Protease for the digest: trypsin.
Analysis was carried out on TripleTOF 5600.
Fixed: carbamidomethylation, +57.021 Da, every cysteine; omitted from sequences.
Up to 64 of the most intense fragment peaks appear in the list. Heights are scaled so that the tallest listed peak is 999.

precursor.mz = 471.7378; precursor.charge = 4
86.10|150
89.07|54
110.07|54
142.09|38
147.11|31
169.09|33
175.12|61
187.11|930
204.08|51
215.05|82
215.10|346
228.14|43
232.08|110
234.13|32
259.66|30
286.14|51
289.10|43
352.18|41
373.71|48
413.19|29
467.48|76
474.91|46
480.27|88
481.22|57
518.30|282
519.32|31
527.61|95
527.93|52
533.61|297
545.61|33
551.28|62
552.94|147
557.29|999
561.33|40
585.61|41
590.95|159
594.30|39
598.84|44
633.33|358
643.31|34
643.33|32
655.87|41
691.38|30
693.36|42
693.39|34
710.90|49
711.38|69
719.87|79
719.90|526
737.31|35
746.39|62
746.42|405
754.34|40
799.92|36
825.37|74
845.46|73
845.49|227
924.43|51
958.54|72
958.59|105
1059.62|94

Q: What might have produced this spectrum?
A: DVACGANHTLVLDSQKR
ID confidence: 0.99

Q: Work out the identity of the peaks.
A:
  86.10 Imm-L/I
  110.07 Imm-H
  175.12 y1
  187.11 a2
  204.08 int(AC-CO)
  215.10 b2
  232.08 int(AC)
  259.66 y4^2
  286.14 b3
  289.10 int(ACG)
  373.71 y6^2
  467.48 p-NH3^4
  480.27 y13^3
  518.30 y4
  533.61 y14^3
  557.29 y15^3
  598.84 y10^2
  633.33 y5
  655.87 y11^2
  691.38 y12^2
  710.90 y13-H2O^2
  711.38 y13-NH3^2
  719.90 y13^2
  746.42 y6
  799.92 y14^2
  845.49 y7
  958.59 y8
  1059.62 y9

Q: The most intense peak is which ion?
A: At m/z 557.29 the ion is y15^3, which denotes the last 15 residues (ACGANHTLVLDSQKR), charge 3+.